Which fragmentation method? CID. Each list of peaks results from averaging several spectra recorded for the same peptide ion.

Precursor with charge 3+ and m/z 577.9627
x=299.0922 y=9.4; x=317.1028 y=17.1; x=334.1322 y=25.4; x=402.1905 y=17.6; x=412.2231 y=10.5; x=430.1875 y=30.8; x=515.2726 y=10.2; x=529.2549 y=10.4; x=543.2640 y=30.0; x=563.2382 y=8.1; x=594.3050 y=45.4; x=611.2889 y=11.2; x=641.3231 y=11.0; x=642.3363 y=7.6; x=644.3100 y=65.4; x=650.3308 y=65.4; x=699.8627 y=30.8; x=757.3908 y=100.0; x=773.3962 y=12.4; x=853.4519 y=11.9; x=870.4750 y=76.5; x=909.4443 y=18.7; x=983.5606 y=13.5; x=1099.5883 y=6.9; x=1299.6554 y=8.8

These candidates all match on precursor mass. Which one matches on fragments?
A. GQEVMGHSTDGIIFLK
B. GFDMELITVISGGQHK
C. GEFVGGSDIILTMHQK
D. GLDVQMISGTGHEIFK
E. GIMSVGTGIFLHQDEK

Option C. The b and y ions that match come to 1 for A, 1 for B, 11 for C, 2 for D and 2 for E.

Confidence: almost certain, 99%
Matched peaks:
412.2231,y3+
543.2640,y4+
644.3100,y5+
757.3908,y6+
870.4750,y7+
983.5606,y8+
1299.6554,y12+
650.3308,y12++
699.8627,y13++
773.3962,y14++
334.1322,b3+
853.4519,y7-NH3+
641.3231,y12-H2O++
317.1028,int(GGSD)